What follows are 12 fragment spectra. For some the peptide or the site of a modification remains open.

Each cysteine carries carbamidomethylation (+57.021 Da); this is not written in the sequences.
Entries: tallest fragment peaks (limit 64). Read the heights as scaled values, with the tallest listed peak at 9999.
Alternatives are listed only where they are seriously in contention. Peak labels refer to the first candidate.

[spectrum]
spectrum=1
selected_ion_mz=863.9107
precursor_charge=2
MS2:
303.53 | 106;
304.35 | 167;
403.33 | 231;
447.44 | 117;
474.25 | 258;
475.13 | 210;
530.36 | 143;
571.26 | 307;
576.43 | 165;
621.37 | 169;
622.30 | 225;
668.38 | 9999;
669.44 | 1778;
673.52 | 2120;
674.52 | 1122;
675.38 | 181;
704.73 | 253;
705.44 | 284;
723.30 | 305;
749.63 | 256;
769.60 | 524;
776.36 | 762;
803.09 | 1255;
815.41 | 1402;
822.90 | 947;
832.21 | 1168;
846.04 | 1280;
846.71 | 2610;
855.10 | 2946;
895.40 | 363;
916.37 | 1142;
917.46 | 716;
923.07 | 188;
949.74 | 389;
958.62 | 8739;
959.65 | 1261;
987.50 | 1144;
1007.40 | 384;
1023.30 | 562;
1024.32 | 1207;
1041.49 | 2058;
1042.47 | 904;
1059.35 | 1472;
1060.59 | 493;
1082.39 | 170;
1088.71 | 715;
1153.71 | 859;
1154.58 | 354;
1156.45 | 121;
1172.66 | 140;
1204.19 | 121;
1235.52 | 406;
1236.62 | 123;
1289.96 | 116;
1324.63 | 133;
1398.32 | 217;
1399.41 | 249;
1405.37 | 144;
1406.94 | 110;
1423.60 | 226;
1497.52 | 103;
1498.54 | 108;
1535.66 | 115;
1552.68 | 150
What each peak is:
mz,ion
403.33,y3 +VER
571.26,y5 +PA
668.38,y6 +P
815.41,y7 +M(+15.99)
916.37,y8 +T
987.50,y9 +A
749.63,y13²⁺
1059.35,b9
1324.63,b12 +PPA
1423.60,b13 +V
1552.68,b14 +E
622.30,b5-NH3
723.30,b6-NH3
895.40,b8-NH3
1041.49,b9-H2O
1535.66,b14-NH3
855.10,parent-H2O²⁺
669.44,y6+i
917.46,y8+i
Proposed peptide: QTVM(+31.99)FTATM(+15.99)PPAVER (0.90)

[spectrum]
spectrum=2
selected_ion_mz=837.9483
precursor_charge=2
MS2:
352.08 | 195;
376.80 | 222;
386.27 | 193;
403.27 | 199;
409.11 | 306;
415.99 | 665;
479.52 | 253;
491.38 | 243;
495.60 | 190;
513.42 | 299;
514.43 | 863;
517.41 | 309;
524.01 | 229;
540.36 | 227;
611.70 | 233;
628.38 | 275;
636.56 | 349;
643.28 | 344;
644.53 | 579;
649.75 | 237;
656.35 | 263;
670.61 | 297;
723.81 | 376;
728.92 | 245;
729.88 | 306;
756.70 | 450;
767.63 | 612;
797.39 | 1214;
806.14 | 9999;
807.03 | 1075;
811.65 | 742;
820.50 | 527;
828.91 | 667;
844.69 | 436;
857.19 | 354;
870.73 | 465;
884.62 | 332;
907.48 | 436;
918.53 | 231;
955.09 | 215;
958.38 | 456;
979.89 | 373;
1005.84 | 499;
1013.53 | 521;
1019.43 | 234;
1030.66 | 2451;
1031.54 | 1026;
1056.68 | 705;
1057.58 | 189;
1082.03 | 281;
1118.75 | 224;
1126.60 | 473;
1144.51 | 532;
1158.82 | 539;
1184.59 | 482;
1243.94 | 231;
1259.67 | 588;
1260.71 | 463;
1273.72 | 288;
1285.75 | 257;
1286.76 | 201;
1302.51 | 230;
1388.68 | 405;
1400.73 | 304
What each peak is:
mz,ion
403.27,y3 +QQK
644.53,y5 +LQ
1030.66,y8 +WSL
1158.82,y9 +K
1259.67,y10 +T
1388.68,y11 +E
517.41,b4
918.53,b7 +KWS
1144.51,b9 +LL
1400.73,b11 +QQ
386.27,y3-NH3
514.43,y4-NH3
628.38,b5-NH3
1126.60,b9-H2O
1260.71,y10+i
Proposed peptide: (+42.01)-MLETKWSLLQQQK (0.85) / anything else (0.15)

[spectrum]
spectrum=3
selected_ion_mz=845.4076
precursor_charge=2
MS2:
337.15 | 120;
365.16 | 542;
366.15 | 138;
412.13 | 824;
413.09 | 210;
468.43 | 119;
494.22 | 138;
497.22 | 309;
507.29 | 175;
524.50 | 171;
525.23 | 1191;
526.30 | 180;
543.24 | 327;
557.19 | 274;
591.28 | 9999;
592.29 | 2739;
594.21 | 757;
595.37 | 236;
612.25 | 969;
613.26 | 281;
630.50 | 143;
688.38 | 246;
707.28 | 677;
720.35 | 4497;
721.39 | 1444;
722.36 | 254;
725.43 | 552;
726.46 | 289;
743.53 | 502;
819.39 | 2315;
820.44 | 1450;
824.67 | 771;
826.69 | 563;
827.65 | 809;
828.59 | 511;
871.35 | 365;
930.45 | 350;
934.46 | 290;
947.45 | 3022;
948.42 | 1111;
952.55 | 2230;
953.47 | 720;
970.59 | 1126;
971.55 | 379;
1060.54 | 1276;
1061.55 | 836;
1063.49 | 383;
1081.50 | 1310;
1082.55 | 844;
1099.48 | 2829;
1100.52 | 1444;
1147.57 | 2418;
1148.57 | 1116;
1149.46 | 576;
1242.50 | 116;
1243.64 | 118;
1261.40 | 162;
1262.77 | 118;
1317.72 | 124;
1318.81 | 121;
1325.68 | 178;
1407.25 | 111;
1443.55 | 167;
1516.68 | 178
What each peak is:
mz,ion
365.16,y2 +W(+3.99)R
494.22,y3 +E
591.28,y4 +P
720.35,y5 +E
819.39,y6 +V
947.45,y7 +Q
1060.54,y8 +L
1147.57,y9 +S
543.24,b6
871.35,b9 +SLQ
970.59,b10 +V
1099.48,b11 +E
1325.68,b13 +PE
930.45,y7-NH3
412.13,b5-H2O
525.23,b6-H2O
612.25,b7-H2O
725.43,b8-H2O
952.55,b10-H2O
1081.50,b11-H2O
366.15,y2+i
526.30,b6-H2O+i
592.29,y4+i
721.39,y5+i
726.46,b8-H2O+i
820.44,y6+i
948.42,y7+i
971.55,b10+i
1061.55,y8+i
1082.55,b11-H2O+i
1100.52,b11+i
1148.57,y9+i
Proposed peptide: EGEGGLSLQVEPEW(+3.99)R (0.90)

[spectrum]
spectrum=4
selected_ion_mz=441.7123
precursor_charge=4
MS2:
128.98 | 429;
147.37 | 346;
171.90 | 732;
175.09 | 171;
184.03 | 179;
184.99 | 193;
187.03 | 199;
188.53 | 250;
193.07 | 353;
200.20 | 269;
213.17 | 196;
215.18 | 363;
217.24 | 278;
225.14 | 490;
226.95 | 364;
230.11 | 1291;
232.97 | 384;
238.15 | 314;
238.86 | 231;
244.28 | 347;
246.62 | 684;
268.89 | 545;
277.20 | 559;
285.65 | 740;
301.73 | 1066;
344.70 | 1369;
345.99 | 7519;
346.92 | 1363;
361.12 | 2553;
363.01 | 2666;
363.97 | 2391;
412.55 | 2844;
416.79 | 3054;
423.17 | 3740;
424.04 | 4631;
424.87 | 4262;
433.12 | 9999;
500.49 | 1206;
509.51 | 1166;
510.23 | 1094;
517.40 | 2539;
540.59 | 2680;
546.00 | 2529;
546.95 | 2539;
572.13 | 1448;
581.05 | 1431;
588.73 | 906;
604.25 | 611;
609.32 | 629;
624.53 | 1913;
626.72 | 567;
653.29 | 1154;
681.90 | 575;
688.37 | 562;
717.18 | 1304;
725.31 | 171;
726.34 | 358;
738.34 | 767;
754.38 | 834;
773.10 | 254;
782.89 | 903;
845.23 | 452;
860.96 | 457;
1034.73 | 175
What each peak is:
mz,ion
244.28,y2 +PK
230.11,y4²⁺ +SK
717.18,y6 +EE
301.73,y8³⁺ +KG
509.51,y9²⁺ +D
581.05,y10²⁺ +E(+14.02)
624.53,y11²⁺ +S
416.79,y11³⁺
681.90,y12²⁺ +D
782.89,y14²⁺ +DS
546.00,y15³⁺ +A
200.20,b2 +KA
517.40,b5 +DSD
604.25,b6 +S
588.73,b11²⁺
653.29,b12²⁺ +E
500.49,y9-H2O²⁺
423.17,b8-H2O²⁺ or b8-NH3²⁺
Proposed peptide: KADSDSE(+14.02)DKGEESKPK (0.55) / KADSDSEDKGEE(+14.02)SKPK (0.20) / KADSDSEDKGE(+14.02)ESKPK (0.10) / anything else (0.15)
The doubt is over which residue is modified.

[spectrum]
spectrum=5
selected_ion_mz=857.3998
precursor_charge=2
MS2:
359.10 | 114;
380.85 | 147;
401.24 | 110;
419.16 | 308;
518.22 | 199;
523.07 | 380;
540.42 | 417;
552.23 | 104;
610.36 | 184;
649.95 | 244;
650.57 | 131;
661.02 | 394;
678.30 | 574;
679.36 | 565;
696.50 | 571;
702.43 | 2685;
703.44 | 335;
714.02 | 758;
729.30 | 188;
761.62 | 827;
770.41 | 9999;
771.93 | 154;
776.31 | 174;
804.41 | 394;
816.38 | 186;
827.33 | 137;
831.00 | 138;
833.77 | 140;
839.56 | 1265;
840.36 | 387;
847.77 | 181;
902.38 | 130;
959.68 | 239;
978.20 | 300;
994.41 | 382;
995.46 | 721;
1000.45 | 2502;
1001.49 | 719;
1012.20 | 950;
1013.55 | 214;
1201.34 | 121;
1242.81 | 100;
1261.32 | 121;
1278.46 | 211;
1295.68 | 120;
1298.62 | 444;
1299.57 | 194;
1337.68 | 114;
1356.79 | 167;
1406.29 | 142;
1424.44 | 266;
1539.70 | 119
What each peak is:
mz,ion
419.16,y3 +EE(+14.02)K
702.43,y6 +PSV
816.38,y7 +N
1000.45,y9 +PS
1298.62,y12 +PSN
649.95,y12²⁺
678.30,y13²⁺ +G
770.41,y15²⁺ +PS
1012.20,b11
761.62,y15-H2O²⁺
994.41,b11-H2O
995.46,b11-NH3
1278.46,b14-NH3
703.44,y6+i
1001.49,y9+i
1299.57,y12+i
Proposed peptide: SSPSGPSNPSNPSVEE(+14.02)K (0.65) / SSPSGPSNPSNPSVE(+14.02)EK (0.25)
The doubt is over which residue is modified.

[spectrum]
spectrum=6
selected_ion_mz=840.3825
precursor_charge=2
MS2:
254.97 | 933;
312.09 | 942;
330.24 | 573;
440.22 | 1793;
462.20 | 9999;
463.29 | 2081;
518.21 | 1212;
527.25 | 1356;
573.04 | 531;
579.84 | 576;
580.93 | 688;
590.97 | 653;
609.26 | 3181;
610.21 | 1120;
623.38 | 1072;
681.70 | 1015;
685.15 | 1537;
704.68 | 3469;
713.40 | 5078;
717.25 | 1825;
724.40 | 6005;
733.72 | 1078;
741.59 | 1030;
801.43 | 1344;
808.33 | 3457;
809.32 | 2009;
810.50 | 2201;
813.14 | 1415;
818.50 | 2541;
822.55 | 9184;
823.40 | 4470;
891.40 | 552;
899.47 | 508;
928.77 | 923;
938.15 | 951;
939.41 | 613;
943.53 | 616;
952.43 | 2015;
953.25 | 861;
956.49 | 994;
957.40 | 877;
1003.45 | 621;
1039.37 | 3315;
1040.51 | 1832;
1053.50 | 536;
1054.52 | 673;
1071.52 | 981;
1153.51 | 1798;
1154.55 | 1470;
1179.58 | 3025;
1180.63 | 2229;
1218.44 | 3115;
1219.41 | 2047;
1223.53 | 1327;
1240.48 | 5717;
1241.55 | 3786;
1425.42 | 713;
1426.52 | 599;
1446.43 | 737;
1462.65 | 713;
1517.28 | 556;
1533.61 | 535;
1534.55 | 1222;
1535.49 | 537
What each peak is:
mz,ion
462.20,y4
609.26,y5 +M(+15.99)
724.40,y6 +D
952.43,y8 +DL
1039.37,y9 +S
1153.51,y10 +N
1240.48,y11 +S
713.40,y13²⁺ +GQ
254.97,b2 +(+26.02)-DL
312.09,b3 +G
440.22,b4 +Q
527.25,b5 +S
956.49,b9
1071.52,b10 +D
1218.44,b11 +M(+15.99)
1462.65,b13 +PF
1533.61,b14 +A
1223.53,y11-NH3
623.38,b6-H2O
939.41,b9-NH3
1053.50,b10-H2O
1054.52,b10-NH3
463.29,y4+i
610.21,y5+i
953.25,y8+i
1040.51,y9+i
1154.55,y10+i
1219.41,b11+i
1241.55,y11+i
Proposed peptide: (+26.02)-DLGQSNSDLDM(+15.99)PFAK (0.85) / anything else (0.15)

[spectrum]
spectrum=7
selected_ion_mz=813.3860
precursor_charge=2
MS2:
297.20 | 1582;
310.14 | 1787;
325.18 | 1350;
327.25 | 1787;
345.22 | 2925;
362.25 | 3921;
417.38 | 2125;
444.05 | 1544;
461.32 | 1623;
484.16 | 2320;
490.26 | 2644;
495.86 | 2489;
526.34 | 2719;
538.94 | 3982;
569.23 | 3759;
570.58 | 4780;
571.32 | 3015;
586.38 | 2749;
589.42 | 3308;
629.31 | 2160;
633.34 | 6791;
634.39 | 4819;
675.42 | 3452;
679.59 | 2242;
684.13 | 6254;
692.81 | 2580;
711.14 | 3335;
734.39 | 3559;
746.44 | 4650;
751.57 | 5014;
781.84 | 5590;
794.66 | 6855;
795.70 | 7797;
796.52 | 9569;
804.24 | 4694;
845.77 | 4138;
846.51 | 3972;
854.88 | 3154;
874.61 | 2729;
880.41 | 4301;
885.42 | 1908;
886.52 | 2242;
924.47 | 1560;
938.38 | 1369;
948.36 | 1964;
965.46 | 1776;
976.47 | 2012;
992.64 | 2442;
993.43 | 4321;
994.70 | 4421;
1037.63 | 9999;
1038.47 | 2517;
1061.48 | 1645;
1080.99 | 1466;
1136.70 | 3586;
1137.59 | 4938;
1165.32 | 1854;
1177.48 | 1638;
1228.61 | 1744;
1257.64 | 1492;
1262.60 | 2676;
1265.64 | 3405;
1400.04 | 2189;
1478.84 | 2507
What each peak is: no ion series assigned
Proposed peptide: no peptide assigned

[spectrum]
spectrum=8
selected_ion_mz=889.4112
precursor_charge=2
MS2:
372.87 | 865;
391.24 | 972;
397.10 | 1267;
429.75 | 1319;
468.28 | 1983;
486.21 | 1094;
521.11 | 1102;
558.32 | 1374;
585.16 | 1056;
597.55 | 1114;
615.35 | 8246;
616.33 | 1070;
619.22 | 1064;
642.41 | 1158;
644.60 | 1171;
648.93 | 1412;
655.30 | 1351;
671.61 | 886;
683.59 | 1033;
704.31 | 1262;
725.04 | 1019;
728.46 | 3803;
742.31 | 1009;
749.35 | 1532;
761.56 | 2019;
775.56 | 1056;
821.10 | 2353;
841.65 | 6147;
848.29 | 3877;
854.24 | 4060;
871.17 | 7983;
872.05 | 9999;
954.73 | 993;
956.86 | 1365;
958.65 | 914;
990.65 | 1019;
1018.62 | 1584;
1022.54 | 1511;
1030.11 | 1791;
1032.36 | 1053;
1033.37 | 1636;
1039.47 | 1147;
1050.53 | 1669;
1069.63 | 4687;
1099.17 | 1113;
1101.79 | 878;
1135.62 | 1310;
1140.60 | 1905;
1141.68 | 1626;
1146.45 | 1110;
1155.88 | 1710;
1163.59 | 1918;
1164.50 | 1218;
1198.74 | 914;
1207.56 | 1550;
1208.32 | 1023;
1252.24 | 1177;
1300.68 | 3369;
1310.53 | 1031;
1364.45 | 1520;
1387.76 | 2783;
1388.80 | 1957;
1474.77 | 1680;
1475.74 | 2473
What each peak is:
mz,ion
397.10,y3 +SYK
468.28,y4 +A
615.35,y5 +F
728.46,y6 +L
841.65,y7 +L
954.73,y8 +I
1069.63,y9 +D
1140.60,y10 +A
1300.68,y11 +C
1387.76,y12 +S
1474.77,y13 +S
391.24,b3 +(+42.01)-M(+15.99)NS
1050.53,b9
1163.59,b10 +L
1310.53,b11 +F
1032.36,b9-H2O
1033.37,b9-NH3
1146.45,b10-NH3
616.33,y5+i
1141.68,y10+i
1164.50,b10+i
1388.80,y12+i
Proposed peptide: (+42.01)-M(+15.99)NSSCADILLFASYK (0.80) / anything else (0.20)

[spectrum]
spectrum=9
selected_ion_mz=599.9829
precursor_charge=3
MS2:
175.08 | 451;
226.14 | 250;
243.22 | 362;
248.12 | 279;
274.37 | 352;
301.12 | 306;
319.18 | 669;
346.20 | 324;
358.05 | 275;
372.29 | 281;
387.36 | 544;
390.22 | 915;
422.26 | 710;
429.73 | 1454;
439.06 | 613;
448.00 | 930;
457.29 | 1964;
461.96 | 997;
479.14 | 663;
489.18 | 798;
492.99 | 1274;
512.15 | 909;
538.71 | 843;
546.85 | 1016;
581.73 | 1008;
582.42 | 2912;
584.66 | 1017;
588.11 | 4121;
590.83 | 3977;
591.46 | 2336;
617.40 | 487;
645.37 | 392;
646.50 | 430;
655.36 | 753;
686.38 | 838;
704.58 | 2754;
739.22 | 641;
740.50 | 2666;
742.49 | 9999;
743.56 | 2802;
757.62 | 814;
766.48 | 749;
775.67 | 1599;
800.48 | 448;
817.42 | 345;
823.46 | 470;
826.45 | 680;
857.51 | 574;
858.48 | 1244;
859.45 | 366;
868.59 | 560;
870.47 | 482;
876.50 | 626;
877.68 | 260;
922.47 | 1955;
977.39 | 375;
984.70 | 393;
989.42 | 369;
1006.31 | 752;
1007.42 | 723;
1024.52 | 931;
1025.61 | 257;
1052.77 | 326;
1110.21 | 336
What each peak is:
mz,ion
248.12,y2 +TK
319.18,y3 +A
390.22,y4 +A
617.40,y6 +QV
704.58,y7 +S
775.67,y8 +A
876.50,y9 +T
439.06,y9²⁺
823.46,b8
922.47,b9 +V
461.96,b9²⁺
512.15,b10²⁺ +T
590.83,b12²⁺ +AS
655.36,b13²⁺ +Q
740.50,b15²⁺ +VA
826.45,b17²⁺ +AT
372.29,y4-H2O
686.38,y7-H2O
757.62,y8-H2O
582.42,b12-H2O²⁺
877.68,y9+i
Proposed peptide: AALAHSE(+14.02)EVTASQVAATK (0.40) / AALAHSEE(+14.02)VTASQVAATK (0.40) / anything else (0.20)
The doubt is over which residue is modified.

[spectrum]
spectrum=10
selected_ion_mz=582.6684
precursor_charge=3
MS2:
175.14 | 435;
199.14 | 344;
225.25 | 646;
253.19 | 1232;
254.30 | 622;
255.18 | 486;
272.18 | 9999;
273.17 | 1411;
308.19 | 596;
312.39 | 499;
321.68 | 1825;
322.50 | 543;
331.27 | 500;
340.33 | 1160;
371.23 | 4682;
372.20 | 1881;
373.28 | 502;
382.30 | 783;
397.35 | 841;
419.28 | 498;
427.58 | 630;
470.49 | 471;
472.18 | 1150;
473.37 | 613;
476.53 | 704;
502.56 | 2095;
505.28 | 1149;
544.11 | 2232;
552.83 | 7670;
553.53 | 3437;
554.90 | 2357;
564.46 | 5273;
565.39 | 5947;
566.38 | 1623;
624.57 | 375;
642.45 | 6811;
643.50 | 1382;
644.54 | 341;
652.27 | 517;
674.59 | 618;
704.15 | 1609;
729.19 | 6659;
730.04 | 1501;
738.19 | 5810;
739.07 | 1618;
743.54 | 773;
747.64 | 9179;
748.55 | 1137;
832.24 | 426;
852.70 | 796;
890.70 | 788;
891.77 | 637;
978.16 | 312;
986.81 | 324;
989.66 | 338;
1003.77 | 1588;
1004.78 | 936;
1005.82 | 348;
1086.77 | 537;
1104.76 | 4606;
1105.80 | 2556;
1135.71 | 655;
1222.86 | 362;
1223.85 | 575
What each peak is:
mz,ion
175.14,y1 +R
272.18,y2 +P
642.45,y6
321.68,y6²⁺
743.54,y7 +T
704.15,y13²⁺
747.64,y14²⁺ +S
253.19,b2 +(+26.02)-LL
340.33,b3 +S
890.70,b8
1003.77,b9 +L
502.56,b9²⁺
1104.76,b10 +T
552.83,b10²⁺
652.27,b12²⁺ +PT
738.19,b14²⁺ +GD
1135.71,y11-H2O
419.28,b4-H2O
1086.77,b10-H2O
544.11,b10-H2O²⁺
729.19,b14-H2O²⁺
225.25,a2
312.39,a3
643.50,y6+i
1004.78,b9+i
1105.80,b10+i
Proposed peptide: (+26.02)-LLSPRPSLLTPTGDPR (0.85) / anything else (0.15)

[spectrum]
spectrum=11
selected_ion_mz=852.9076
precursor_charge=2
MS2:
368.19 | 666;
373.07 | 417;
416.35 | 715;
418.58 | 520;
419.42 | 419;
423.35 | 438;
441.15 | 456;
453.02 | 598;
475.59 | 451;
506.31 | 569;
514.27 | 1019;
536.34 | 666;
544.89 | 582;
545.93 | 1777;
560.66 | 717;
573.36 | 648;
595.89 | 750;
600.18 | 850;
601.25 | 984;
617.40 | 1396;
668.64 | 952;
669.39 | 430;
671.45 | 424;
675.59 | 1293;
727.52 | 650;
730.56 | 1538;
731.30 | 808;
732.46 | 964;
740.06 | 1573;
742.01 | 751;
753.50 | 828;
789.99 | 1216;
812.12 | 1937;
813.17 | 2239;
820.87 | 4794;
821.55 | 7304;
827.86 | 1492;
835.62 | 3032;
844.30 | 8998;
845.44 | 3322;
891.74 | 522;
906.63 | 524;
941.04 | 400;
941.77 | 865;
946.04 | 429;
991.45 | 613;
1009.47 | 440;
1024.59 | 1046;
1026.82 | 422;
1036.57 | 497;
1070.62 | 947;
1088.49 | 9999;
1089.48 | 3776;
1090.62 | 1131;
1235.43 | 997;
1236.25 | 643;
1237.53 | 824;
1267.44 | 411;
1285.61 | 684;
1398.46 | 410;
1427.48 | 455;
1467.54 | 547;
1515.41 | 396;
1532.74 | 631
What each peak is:
mz,ion
416.35,y3 +QIR
991.45,y7
1088.49,y8 +P
544.89,y8²⁺
1235.43,y9 +M(+15.99)
675.59,y10²⁺ +N
740.06,y11²⁺ +E
617.40,b5
1070.62,y8-H2O
600.18,b5-NH3
844.30,parent-H2O²⁺
1089.48,y8+i
1236.25,y9+i
Proposed peptide: LLENM(+15.99)PMPW(+31.99)EQIR (0.75) / LLENM(+15.99)PM(+31.99)PWEQIR (0.05) / anything else (0.20)
The doubt is over which residue is modified.

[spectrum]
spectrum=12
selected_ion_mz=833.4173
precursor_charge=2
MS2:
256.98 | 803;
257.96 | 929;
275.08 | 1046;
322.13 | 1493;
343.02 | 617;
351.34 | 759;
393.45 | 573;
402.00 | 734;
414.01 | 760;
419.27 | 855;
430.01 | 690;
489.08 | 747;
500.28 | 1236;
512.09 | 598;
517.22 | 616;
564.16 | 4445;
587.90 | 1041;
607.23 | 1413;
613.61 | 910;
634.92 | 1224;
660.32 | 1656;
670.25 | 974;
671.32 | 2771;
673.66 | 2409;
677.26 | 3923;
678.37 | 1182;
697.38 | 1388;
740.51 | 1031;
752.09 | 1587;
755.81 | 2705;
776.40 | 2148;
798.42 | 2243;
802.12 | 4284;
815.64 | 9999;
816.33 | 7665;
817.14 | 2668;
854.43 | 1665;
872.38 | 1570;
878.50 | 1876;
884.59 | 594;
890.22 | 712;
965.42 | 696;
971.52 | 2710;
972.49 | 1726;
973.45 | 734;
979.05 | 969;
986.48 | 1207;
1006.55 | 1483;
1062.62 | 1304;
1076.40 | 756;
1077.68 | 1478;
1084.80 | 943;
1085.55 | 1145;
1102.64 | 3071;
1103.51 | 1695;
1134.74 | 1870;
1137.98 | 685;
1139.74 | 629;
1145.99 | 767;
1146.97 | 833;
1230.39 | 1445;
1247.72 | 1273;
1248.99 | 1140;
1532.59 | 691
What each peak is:
mz,ion
322.13,y2 +M(+15.99)R
564.16,y4 +NQ
677.26,y5 +L
776.40,y6 +V
1006.55,y8 +ET
1077.68,y9 +A
1134.74,y10 +G
1247.72,y11 +L
419.27,b3 +(+42.01)-YNV
660.32,b6 +LGA
890.22,b8 +ET
1102.64,b10 +VL
402.00,b3-NH3
872.38,b8-H2O
971.52,b9-H2O
1085.55,b10-NH3
678.37,y5+i
1103.51,b10+i
Proposed peptide: (+42.01)-YNVLGAETVLNQM(+15.99)R (0.80) / anything else (0.20)

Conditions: This one is from Homo sapiens. Cleaved with trypsin. Fragment tolerance: 0.5 m/z.